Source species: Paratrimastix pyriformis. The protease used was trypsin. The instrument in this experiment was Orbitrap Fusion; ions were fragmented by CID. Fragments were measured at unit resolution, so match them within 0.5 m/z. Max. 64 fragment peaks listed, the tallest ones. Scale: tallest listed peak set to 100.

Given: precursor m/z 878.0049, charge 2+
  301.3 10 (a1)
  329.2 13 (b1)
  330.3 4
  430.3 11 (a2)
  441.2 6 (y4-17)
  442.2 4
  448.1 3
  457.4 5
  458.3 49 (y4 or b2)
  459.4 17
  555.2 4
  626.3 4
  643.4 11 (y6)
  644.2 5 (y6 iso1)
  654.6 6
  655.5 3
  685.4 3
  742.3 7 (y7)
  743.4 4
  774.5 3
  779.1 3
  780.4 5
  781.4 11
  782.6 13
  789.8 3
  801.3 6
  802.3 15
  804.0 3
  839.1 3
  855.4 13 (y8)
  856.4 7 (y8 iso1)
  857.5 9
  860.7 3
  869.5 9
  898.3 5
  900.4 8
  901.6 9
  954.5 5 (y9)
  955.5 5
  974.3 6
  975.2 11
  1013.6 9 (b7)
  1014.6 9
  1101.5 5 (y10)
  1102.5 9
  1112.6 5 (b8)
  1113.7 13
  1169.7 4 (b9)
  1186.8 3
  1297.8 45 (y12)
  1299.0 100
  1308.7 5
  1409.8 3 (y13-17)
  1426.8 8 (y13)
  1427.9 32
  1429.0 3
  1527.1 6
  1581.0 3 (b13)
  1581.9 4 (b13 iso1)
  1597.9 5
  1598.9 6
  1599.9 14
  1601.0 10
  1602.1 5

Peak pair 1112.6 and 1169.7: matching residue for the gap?
The residue matching the gap of 57.1 is glycine (G), residue mass 57.0.

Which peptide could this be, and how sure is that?
1) (tmt)-VEPVFVLVGQPGER (0.99)